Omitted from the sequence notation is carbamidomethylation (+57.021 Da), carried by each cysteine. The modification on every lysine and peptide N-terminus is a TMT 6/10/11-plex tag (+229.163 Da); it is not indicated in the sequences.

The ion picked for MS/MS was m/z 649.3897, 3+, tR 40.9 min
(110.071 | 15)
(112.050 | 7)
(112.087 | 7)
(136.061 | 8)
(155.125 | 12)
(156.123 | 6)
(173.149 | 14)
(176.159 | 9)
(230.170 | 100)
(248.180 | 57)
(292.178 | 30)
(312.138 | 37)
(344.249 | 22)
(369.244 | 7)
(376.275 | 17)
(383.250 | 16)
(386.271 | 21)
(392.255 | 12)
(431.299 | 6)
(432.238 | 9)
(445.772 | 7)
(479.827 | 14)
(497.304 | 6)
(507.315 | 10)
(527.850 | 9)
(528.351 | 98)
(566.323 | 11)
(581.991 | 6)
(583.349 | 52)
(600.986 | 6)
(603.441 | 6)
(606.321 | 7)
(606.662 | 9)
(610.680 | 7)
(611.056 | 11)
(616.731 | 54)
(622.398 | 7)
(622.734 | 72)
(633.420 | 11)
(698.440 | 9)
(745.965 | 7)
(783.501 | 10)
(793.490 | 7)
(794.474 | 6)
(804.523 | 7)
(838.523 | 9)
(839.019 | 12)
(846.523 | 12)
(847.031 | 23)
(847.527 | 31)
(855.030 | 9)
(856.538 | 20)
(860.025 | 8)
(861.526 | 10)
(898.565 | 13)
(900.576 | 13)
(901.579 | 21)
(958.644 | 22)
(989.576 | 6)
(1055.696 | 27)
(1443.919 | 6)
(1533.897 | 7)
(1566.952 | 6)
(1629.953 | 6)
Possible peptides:
1) RQS[+79.9663]PLPPQKK	0.99
Modified residues: phosphorylation on S3
Molecular formula: C76[13C]12H152N20[15N]3O23P
Bond coverage: 6 of 9
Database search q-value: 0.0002
Protein match: Protein SET (SET, Q01105)
Location: 5-14
Taxon: Homo sapiens
Order not shown by the fragments: Q2-S3, P4-L5, Q8-K9
What each peak is: 376.275: y1 | 431.299: y3²⁺ | 958.644: y4 | 479.827: y4²⁺ | 1055.696: y5 | 528.351: y5²⁺ | 633.420: y7²⁺ | 386.271: b1 | 497.304: b2-NH3 | 583.349: b3-H3PO4 | 292.178: b3-H3PO4²⁺ | 793.490: b5-H3PO4 | 445.772: b6-H3PO4²⁺ | 616.731: prec-H3PO4³⁺ | 112.087: imm R-NH3 | 230.170: whole tag

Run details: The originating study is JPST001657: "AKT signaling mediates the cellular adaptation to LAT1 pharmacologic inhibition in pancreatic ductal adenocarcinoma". The origin of the sample is Homo sapiens. The proteins were cleaved with trypsin. The instrument in this experiment was Q Exactive.